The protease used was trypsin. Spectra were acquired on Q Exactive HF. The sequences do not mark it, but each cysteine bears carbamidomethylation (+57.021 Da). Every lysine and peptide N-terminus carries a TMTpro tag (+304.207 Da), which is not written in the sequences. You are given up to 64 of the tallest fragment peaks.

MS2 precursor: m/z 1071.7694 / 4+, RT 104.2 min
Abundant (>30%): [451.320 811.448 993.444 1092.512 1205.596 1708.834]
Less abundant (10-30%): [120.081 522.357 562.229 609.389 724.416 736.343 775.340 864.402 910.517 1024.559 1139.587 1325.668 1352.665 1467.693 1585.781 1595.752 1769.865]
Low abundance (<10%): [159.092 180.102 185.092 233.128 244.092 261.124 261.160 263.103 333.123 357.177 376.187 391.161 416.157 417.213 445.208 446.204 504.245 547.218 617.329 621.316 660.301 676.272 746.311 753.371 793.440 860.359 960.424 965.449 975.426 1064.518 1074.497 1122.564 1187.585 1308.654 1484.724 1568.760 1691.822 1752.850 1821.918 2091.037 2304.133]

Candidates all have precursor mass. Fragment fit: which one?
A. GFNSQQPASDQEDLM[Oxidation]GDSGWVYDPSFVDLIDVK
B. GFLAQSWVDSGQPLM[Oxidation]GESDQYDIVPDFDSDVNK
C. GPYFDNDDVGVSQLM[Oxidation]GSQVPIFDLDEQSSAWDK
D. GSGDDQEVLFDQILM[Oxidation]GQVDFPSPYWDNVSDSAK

D. Compare the matched b and y ions: 1 for A, 2 for B, 1 for C and 22 for D.

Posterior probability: 99%
Marked peaks: 120.081 immonium F, 159.092 immonium W, 185.092 int PS, 233.128 int PY-28, 244.092 int DQ, 261.124 int PY, 261.160 int LF, 263.103 int FD, 333.123 int M[Oxidation]GQ, 357.177 int QEV, 376.187 int LFD, 391.161 int FDQ, 416.157 int WDN, 445.208 int PSPY, 446.204 int LM[Oxidation]GQ, 451.320 y1, 504.245 int LFDQ, 522.357 y2, 562.229 int PYWD, 609.389 y3, 621.316 b4, 676.272 int PYWDN, 724.416 y4, 736.343 b5, 746.311 int PSPYWD, 775.340 int PYWDNV, 793.440 y5-18, 811.448 y5, 864.402 b6, 910.517 y6, 965.449 a7, 975.426 b7-18, 993.444 b7, 1024.559 y7, 1064.518 a8, 1074.497 b8-18, 1092.512 b8, 1122.564 y8-17, 1139.587 y8, 1187.585 b9-18, 1205.596 b9, 1325.668 y9, 1352.665 b10, 1467.693 b11, 1568.760 y11-17, 1585.781 y11, 1595.752 b12, 1691.822 b13-17, 1708.834 b13, 1752.850 y13-17, 1769.865 y13, 1821.918 b14, 2304.133 b19-64